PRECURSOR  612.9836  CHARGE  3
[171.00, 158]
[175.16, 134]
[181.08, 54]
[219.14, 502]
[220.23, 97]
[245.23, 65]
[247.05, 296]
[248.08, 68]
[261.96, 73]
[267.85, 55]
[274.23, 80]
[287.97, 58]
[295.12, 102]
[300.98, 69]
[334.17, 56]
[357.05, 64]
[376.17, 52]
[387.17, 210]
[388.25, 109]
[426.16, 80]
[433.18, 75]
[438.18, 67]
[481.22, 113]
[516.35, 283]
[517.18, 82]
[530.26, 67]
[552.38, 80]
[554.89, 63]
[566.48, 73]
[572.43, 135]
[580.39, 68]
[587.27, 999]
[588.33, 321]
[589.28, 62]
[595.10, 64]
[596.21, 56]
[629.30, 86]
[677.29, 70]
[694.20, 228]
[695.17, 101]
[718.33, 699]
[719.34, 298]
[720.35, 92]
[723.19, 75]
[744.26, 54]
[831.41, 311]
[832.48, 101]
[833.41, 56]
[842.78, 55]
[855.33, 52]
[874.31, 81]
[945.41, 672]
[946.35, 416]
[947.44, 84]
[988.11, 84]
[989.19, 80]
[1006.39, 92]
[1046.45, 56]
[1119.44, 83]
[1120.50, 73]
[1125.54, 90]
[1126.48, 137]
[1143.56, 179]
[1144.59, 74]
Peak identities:
y1 +R 175.16
y2 +V 274.23
y3 +I 387.17
y4 +E 516.35
y5 +A 587.27
y6 +M 718.33
y7 +L 831.41
y8 +N 945.41
y9 +T 1046.45
y10 +P 1143.56
y10^2 572.43
y11^2 +N 629.30
b2 +VF 247.05
b3 +E 376.17
b4 +G 433.18
b6 +FN 694.20
b9 +PTN 1006.39
b10 +L 1119.44
y10-H2O 1125.54
y10-NH3 1126.48
b6-NH3 677.29
b8-H2O 874.31
a2 219.14
y4 isotope 517.18
y5 isotope 588.33
b6 isotope 695.17
y6 isotope 719.34
y7 isotope 832.48
y8 isotope 946.35
b10 isotope 1120.50
y10 isotope 1144.59
Proposed peptide: VFEGFNPTNLMAEIVR
Confidence: 0.99
Other possibilities: none found
Mods: none
Formula: C83H129N21O24S
Calculated mass: 1835.9240 Da
Bond coverage: 14 of 15
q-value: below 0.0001
Species: Filifactor alocis
Measured neutral mass: 1835.929 Da
Stretches of unproven order: V1-F2

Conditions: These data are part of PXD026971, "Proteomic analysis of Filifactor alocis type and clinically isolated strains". The biological source of the sample is Filifactor alocis. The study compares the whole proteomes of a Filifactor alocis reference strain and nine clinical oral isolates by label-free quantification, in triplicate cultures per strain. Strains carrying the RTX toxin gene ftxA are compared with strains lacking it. Digested with trypsin. Instrument: Orbitrap Fusion, HCD. Fragment masses are of low resolution, good to about 0.5 m/z.